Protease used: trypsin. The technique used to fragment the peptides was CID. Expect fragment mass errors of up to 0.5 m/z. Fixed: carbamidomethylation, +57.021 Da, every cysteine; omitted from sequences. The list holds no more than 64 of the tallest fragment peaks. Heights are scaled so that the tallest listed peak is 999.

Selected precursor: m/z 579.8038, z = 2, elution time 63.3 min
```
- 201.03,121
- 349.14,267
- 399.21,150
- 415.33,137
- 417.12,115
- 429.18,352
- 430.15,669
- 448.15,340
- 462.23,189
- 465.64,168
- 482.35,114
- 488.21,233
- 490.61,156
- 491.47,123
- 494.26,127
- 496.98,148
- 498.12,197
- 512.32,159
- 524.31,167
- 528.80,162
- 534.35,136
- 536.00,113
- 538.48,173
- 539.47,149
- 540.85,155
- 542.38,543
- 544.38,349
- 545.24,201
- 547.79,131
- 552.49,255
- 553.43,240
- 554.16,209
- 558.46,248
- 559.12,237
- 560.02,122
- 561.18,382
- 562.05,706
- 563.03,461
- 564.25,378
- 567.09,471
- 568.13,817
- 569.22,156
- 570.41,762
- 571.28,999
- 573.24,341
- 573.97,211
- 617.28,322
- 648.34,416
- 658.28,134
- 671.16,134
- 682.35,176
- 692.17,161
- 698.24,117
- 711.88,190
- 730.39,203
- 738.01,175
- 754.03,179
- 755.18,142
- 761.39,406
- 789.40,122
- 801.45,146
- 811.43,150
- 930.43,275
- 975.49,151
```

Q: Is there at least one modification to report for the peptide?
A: No modification to report.

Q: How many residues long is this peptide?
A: The peptide is 10 residues long.

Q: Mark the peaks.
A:
201.03 a2+
399.21 y3-H2O+
417.12 y3+
429.18 b4+
488.21 y4+
524.31 b5-H2O+
542.38 b5+
570.41 prec-H2O++
617.28 y5+
730.39 y6+
801.45 y7+
930.43 y8+

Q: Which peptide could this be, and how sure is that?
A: DLEAIEAEIR
How sure: 99%
Alternatives: n/a

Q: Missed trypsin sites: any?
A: There are none.

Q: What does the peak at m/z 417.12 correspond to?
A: m/z 417.12: y3+, the last 3 residues (EIR), charge 1+.

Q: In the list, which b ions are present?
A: b4 and b5.

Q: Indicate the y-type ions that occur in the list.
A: y3, y4, y5, y6, y7 and y8.